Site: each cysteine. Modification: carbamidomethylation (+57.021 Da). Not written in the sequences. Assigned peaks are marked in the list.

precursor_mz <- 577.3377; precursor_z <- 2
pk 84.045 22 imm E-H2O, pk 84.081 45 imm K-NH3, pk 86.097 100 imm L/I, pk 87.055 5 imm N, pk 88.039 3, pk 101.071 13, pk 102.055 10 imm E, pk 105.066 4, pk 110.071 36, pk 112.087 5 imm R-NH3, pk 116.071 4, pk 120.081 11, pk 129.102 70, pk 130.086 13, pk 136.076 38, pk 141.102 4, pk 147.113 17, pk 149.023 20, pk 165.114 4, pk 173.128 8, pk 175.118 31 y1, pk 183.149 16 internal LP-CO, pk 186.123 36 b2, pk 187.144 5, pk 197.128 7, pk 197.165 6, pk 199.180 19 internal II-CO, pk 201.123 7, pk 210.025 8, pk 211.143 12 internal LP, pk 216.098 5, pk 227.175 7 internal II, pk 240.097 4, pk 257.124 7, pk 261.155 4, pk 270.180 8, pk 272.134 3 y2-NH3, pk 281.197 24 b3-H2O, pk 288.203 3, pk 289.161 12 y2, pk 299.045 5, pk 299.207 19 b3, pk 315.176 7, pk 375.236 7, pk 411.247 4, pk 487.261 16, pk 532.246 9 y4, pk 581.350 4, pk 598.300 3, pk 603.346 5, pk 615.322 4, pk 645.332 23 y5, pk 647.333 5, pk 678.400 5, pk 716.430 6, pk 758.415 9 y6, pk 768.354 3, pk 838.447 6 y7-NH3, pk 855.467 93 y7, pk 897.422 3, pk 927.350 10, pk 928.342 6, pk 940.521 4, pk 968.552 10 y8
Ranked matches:
#1 GKLPIINENR (prob. 99%)
Modified residues: none
Formula: C50H88N16O15
Intensity explained: 56%
Protein's organism: Schistosoma mansoni
Order taken from the database: G1-K2, N7-E8

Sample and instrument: The sample was taken from Schistosoma mansoni. Recorded for this sample: material: male head; time: adult, 45 days after mouse infection; sex: male. Digestion of the proteins employed trypsin.